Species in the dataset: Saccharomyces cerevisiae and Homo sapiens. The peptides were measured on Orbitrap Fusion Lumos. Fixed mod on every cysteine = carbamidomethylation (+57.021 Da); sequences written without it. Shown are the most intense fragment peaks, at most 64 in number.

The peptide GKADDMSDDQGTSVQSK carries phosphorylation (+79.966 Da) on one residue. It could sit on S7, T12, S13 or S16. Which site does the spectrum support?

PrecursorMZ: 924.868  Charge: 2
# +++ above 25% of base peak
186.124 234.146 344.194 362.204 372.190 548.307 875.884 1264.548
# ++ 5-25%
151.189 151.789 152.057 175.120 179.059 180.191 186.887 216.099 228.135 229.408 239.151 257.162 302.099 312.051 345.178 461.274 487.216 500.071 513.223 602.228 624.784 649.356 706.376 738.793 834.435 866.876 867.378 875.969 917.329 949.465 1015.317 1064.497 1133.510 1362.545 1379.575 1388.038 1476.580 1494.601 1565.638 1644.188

Supporting ion data: y6 at 649.356, y7 at 706.376 and y8 at 834.435. Fit: S7, not T12. y5 at 548.307, y7 at 706.376 and y8 at 834.435 will fit S7 but will not fit S13. Evidence: y2 at 234.146, y3 at 362.204 and y5 at 548.307. Fits S7. Does not fit S16. The site is S7: GKADDMS(ph)DDQGTSVQSK.

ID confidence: very strong
Interpreted peaks:
- b2, 186.124
- internal QS, 216.099
- internal VQ, 228.135
- y2, 234.146
- b3-H2O, 239.151
- b3, 257.162
- internal ADD, 302.099
- y3-H2O, 344.194
- y3-NH3, 345.178
- y3, 362.204
- b4, 372.190
- y4, 461.274
- b5, 487.216
- y5, 548.307
- y6, 649.356
- y7, 706.376
- y8, 834.435
- prec-H3PO4^2+, 875.884
- b9-H3PO4, 917.329
- y9, 949.465
- b9, 1015.317
- y10, 1064.497
- y11-H3PO4, 1133.510
- y12-H3PO4, 1264.548
- y13-H3PO4, 1379.575
- y14-H3PO4, 1494.601
- y15-H3PO4, 1565.638